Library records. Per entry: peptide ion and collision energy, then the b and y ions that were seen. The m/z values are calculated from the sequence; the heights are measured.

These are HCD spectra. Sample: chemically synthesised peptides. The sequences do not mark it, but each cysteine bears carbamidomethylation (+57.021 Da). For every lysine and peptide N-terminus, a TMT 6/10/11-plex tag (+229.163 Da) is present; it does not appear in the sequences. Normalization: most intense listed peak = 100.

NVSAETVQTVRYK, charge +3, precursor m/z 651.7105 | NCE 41
344.213 100 b1
348.224 3 y3 2+
376.276 66 y1
397.758 6 y4 2+
443.282 44 b2
448.282 7 y5 2+
512.311 13 y6 2+
530.314 34 b3
539.339 62 y2
561.845 7 y7 2+
601.351 41 b4
612.369 22 y8 2+
676.890 5 y9 2+
695.440 6 y3
707.896 10 b11 2+
712.409 11 y10 2+
730.393 64 b5
755.925 28 y11 2+
789.428 3 b12 2+
794.509 4 y4
805.459 18 y12 2+
831.441 49 b6
895.556 8 y5
930.509 17 b7
1023.615 11 y6
1058.568 7 b8
1122.683 8 y7
1223.731 8 y8
1352.774 6 y9
1423.811 6 y10
1510.843 5 y11

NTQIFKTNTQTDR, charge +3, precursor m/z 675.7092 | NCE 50
175.119 100 y1
290.146 9 y2
344.213 46 b1
391.194 5 y3
418.199 1 y7 2+
445.261 31 b2
519.252 5 y4
573.319 51 b3
595.869 2 b6 2+
620.300 6 y5
670.362 1 y9 2+
686.403 15 b4
703.414 2 b8 2+
734.343 3 y6
833.472 6 b5
835.390 3 y7

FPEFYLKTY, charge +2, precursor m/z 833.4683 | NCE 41
182.081 1 y1
377.239 100 b1
474.291 6 b2
603.334 40 b3
640.387 51 y3
692.407 4 b7 2+
750.402 40 b4
753.471 42 y4
913.466 28 b5
916.534 21 y5
1026.550 13 b6
1063.603 15 y6
1192.645 7 y7
1289.698 30 y8

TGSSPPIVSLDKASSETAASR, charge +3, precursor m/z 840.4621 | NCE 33
175.119 20 y1
331.218 16 b1
388.239 8 b2
475.271 12 b3
505.273 12 y5
562.303 40 b4
618.841 100 y10 2+
676.354 8 y11 2+
721.348 4 y7
732.896 4 y12 2+
776.412 8 y13 2+
808.380 12 y8
820.985 16 b12 2+
825.947 8 y14 2+
856.503 12 b13 2+
869.493 16 b7
879.417 12 y9
900.019 4 b14 2+
931.015 8 y16 2+
968.561 8 b8
979.541 32 y17 2+
1008.057 12 b16 2+
1023.057 8 y18 2+
1058.581 4 b17 2+
1095.084 16 y20 2+
1129.618 8 b19 2+
1173.134 12 b20 2+
1283.704 16 b11
1351.702 4 y11
1551.818 4 y13

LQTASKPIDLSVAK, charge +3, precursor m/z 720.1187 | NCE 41
343.254 67 b1
376.276 92 y1
447.313 59 y2
471.313 48 b2
544.347 44 b6 2+
546.381 22 y3
572.361 24 b3
633.413 35 y4
643.398 22 b4
649.416 15 b8 2+
706.929 100 b9 2+
730.430 20 b5
746.497 56 y5
763.471 21 b10 2+
806.987 29 b11 2+
844.522 7 y12 2+
856.522 6 b12 2+
861.524 24 y6
1071.661 41 y8

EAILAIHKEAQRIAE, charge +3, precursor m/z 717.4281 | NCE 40
148.060 24 y1
219.098 7 y2
359.213 67 b1
430.250 78 b2
488.283 10 y4
489.303 15 b7 2+
543.334 92 b3
587.343 18 y8 2+
616.341 13 y5
655.873 29 y9 2+
656.418 67 b4
667.932 12 b8 2+
687.378 44 y6
712.415 21 y10 2+
727.455 100 b5
732.453 12 b9 2+
747.933 14 y11 2+
767.971 11 b10 2+
804.475 19 y12 2+
816.421 24 y7
832.001 18 b11 2+
840.539 49 b6
861.017 9 y13 2+
896.536 15 y14 2+
1173.679 12 y8
1310.738 13 y9

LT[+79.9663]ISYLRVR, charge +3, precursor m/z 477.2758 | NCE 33
175.119 45 y1
215.648 2 y3 2+
272.190 10 y4 2+
274.187 13 y2
343.254 14 b1
353.722 22 y5 2+
397.238 36 y6 2+
430.288 12 y3
453.780 100 y7 2+
524.268 5 b2
543.373 5 y4
578.820 7 b7 2+
637.352 6 b3
793.468 3 y6

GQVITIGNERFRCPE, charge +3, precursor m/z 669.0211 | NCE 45
148.060 3 y1
245.113 32 y2
287.192 16 b1
405.144 11 y3
415.250 100 b2
432.711 5 y6 2+
497.232 1 y7 2+
514.319 90 b3
561.245 6 y4
582.764 2 y9 2+
627.403 27 b4
639.306 1 y10 2+
649.375 1 b10 2+
689.830 1 y11 2+
708.313 7 y5
728.450 17 b5
795.906 1 y13 2+
841.534 1 b6
864.414 1 y6
898.556 1 b7

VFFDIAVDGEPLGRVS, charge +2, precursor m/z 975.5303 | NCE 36
205.118 2 y2
329.239 77 b1
361.219 2 y3
418.241 4 y4
476.307 37 b2
623.375 12 b3
628.378 58 y6
738.402 78 b4
757.420 2 y7
814.442 100 y8
851.486 17 b5
873.475 9 b14 2+
922.524 20 b6
923.009 3 b15 2+
929.469 8 y9
1021.592 10 b7
1028.537 6 y10
1099.574 12 y11
1136.619 20 b8
1193.640 3 b9
1212.658 19 y12
1322.683 10 b10
1327.685 5 y13
1474.754 4 y14
1621.822 3 y15